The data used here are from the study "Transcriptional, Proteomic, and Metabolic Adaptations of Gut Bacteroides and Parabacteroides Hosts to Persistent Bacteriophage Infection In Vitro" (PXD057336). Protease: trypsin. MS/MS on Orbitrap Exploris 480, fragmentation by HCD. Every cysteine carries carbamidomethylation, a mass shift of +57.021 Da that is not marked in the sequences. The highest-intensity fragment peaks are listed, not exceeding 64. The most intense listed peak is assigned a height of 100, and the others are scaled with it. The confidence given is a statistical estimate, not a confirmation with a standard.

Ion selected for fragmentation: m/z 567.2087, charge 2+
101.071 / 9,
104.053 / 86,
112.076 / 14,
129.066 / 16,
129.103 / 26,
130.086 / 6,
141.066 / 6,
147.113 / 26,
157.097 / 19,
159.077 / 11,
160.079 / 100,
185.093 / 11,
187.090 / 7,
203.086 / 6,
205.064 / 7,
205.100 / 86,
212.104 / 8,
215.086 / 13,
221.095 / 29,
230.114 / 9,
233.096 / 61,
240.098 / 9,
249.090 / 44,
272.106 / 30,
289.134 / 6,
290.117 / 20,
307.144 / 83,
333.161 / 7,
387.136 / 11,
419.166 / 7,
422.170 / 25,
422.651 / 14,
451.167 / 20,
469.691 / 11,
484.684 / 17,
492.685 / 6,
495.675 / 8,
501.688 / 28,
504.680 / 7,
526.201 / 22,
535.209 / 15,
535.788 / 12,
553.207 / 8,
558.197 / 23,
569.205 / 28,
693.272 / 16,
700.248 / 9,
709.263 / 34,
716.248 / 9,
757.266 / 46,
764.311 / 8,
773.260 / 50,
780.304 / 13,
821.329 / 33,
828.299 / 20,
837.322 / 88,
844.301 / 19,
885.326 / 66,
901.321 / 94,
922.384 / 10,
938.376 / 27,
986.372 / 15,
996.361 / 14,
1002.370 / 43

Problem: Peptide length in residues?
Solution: Peptide length = 10 residues.

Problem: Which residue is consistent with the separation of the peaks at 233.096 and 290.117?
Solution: The residue matching the gap of 57.021 is glycine (G), residue mass 57.021.

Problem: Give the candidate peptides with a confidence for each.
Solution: MTGAGM[Oxidation]M[Oxidation]DCK
Probability: 0.99
Alternatives: none in contention

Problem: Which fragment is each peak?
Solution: 101.071 int(GA-CO), 104.053 imm M, 129.066 int(GA), 129.103 y1-H2O, 130.086 y1-NH3, 141.066 int(TG-H2O), 147.113 y1, 159.077 int(TG), 205.064 int(GM[Oxidation]), 205.100 a2, 212.104 int(TGA-H2O), 215.086 b2-H2O, 230.114 int(TGA), 233.096 b2, 272.106 b3-H2O, 289.134 y2-H2O, 290.117 b3, 307.144 y2, 387.136 y6++, 419.166 y8-CH4SO++, 422.170 y3, 422.651 y7++, 451.167 y8++, 469.691 y9-CH4SO++, 492.685 y9-H2O++, 501.688 y9++, 535.209 precursor-CH4SO++, 569.205 y4, 709.263 y6-CH4SO, 716.248 y5, 773.260 y6, 780.304 y7-CH4SO, 837.322 y8-CH4SO, 844.301 y7, 901.321 y8, 938.376 y9-CH4SO, 1002.370 y9

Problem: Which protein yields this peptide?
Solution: Elongation factor Ts (tsf, Q8A0Z3, Bacteroides thetaiotaomicron), residues 14 to 23; number of other genes with the same peptide: 2.